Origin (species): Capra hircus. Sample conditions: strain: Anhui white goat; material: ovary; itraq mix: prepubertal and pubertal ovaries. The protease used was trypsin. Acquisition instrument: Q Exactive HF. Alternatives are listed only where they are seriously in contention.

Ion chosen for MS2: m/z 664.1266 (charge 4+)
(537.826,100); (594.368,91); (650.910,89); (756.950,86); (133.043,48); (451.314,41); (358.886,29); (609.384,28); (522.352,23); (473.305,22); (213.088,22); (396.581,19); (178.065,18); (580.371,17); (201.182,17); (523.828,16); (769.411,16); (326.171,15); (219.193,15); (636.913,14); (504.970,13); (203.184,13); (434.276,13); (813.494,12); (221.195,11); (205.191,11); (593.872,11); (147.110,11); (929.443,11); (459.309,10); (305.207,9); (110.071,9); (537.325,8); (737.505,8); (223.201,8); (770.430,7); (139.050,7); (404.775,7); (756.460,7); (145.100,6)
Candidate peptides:
1. [iTRAQ8plex]-K[iTRAQ8plex]AHEILPDLVC[Carbamidomethyl]C[Carbamidomethyl]SAK[iTRAQ8plex] - 99%
Elemental formula: C95[13C]21H197N30[15N]3O32S2
Precursor mass error: -3.3 ppm
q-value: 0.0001
Protein match: T-complex protein 1 subunit theta (CCT8, A0A452F2N4)
Protein positions: 138-152
Organism: Capra hircus
Neutral mass: 2652.477 Da
Peaks accounted for:
| m/z | ion |
|---|---|
| 110.071 | imm. H |
| 133.043 | imm. C(cam) |
| 213.088 | int PD |
| 326.171 | int LPD |
| 358.886 | b4^3+ |
| 396.581 | b5^3+ |
| 404.775 | b2^2+ |
| 434.276 | b6^3+ |
| 451.314 | y1 |
| 473.305 | b3^2+ |
| 504.970 | b8^3+ |
| 522.352 | y2 |
| 537.826 | b4^2+ |
| 594.368 | b5^2+ |
| 609.384 | y3 |
| 650.910 | b6^2+ |
| 737.505 | b1 |
| 756.950 | b8^2+ |
| 769.411 | y4 |
| 813.494 | b9^2+ |
| 929.443 | y5 |